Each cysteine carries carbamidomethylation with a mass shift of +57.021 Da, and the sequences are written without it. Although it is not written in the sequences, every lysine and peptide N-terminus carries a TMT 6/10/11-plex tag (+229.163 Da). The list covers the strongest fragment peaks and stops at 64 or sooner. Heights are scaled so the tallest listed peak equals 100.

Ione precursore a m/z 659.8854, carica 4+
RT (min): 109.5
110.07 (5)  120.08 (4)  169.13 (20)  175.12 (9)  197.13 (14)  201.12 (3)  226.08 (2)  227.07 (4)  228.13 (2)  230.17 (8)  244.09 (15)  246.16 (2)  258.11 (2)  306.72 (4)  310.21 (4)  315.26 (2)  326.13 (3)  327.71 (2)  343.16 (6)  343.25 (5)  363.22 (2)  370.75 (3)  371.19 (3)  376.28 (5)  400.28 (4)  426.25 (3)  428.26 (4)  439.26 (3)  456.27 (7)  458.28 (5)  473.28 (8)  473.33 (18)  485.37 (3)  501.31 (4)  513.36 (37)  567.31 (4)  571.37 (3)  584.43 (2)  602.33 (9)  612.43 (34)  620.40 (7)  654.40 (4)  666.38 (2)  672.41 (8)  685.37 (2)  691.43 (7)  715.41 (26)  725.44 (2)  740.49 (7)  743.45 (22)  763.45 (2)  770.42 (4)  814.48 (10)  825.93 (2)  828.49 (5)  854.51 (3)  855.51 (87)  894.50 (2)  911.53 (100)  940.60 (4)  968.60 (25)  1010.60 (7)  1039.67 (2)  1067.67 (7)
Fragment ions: 376.28: y1, 473.33: y2, 620.40: y3, 691.43: y4, 828.49: y5, 685.37: y10^2+, 770.42: y12^2+, 343.25: b1, 458.28: b2, 571.37: b3, 672.41: b4, 743.45: b5, 825.93: y13-NH3^2+, 654.40: b4-H2O, 725.44: b5-H2O, 315.26: a1, 110.07: H immonium, 120.08: F immonium, 230.17: whole tag
Top candidate: LDLTALIQGIAADFHHAFPK
Confidence: 90%
Modifications: only the fixed ones
Formula: C118[13C]8H196N28[15N]2O31
Matched intensity: 19%
Bond coverage: 12 of 19
Likely also present: IGLVQDLVPVLEQVAR/3 at m/z 660.07, with 175.12: y1, 246.16: y2, 400.28: b2, 473.28: y4, 513.36: b3, 602.33: y5, 612.43: b4, 715.41: y6, 740.49: b5, 814.48: y7, 855.51: b6, 911.53: y8, 968.60: b7, 1010.60: y9, 1067.67: b8

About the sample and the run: Species: Synechococcus elongatus PCC 7942 = FACHB-805. The sample: strain: PCC 7942; method: TMT labelling, nanoLC-MS/MS Q Exactive HF-X, HCD DDA; mixed conditions: uninduced, 2 h induced, 4 h induced degron system (3 replicates each). enzyme=trypsin.